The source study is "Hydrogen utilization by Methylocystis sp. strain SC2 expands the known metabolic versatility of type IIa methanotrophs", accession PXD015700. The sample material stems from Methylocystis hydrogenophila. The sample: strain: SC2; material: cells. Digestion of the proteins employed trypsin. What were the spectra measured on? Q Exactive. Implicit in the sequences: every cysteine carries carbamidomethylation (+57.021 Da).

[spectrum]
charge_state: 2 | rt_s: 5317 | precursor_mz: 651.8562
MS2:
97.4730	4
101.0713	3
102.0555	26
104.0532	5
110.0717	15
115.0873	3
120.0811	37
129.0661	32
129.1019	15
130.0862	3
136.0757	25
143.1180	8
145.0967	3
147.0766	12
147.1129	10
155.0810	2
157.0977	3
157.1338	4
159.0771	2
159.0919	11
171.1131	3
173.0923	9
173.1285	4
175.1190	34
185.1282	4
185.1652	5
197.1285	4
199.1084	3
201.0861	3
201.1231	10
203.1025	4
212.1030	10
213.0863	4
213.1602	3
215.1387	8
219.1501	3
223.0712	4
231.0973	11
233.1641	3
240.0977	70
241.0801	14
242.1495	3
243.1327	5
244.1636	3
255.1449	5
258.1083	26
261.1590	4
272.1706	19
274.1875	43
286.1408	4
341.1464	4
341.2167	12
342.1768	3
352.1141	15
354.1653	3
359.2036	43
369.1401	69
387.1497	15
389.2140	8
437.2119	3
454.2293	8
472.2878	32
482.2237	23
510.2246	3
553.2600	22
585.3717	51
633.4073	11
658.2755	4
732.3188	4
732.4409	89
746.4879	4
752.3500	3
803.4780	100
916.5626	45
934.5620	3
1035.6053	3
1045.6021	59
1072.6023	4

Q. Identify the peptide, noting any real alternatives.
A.
  EQELAFLLSPR: 99%

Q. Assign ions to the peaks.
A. y1+ +R 175.1190 | y2+ +P 272.1706 | y3+ +S 359.2036 | y4+ +L 472.2878 | y5+ +L 585.3717 | y6+ +F 732.4409 | y7+ +A 803.4780 | y8+ +L 916.5626 | y9+ +E 1045.6021 | b2+ +EQ 258.1083 | b3+ +E 387.1497 | y2-NH3+ 255.1449 | y3-NH3+ 342.1768 | b2-H2O+ 240.0977 | b2-NH3+ 241.0801 | b3-H2O+ 369.1401 | b4-H2O+ 482.2237 | b5-H2O+ 553.2600 | a1+ 102.0555 | int. LA-CO 157.1338 | int. LS-CO 173.1285 | int. LA 185.1282 | int. LS 201.1231 | int. EL-CO 215.1387 | int. FL-CO 233.1641 | int. EL 243.1327 | int. FL 261.1590 | immonium Q 101.0713 | immonium F 120.0811

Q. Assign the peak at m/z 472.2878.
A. m/z 472.2878 is assigned as y4+, that is, the last 4 residues (LSPR), charge 1+.

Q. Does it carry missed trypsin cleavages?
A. Missed sites: 0.

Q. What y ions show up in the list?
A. y1, y2, y3, y4, y5, y6, y7, y8 and y9.

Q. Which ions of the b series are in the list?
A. b2 and b3.